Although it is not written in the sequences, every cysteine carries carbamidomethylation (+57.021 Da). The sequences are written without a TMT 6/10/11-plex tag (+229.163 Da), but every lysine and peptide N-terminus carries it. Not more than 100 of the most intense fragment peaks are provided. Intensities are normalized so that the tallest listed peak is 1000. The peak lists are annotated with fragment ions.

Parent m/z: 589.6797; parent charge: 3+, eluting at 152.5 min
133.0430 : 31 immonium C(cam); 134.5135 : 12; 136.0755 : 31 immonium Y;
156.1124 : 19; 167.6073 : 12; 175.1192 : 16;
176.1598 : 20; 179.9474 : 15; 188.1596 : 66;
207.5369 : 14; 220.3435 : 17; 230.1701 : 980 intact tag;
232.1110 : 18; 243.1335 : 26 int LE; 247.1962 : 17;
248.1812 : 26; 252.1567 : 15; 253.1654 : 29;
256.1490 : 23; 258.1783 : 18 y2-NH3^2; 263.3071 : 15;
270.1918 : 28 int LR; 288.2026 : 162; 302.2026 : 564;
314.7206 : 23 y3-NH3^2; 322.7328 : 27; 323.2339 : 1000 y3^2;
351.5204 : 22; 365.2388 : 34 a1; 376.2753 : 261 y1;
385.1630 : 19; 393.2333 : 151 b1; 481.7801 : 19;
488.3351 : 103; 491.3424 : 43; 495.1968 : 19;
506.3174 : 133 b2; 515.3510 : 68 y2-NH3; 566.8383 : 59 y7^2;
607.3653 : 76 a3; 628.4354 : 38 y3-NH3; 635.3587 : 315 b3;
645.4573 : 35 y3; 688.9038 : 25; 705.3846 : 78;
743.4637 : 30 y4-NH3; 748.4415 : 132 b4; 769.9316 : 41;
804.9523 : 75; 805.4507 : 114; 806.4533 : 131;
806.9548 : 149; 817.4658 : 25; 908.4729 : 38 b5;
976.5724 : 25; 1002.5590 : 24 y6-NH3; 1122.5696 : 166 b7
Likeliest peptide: YLELCVDLRK, 0.99
Mods: only the fixed ones; Monoisotopic mass: 1766.0166 Da; Precursor error: +0.4 ppm; Matched intensity: 65%; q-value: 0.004; Neutral mass: 1766.017 Da; Stretches of unproven order: V6-D7, L8-R9

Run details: The biological source of the sample is Homo sapiens. The sample was digested using trypsin. Fragmentation: HCD; instrument: Q Exactive.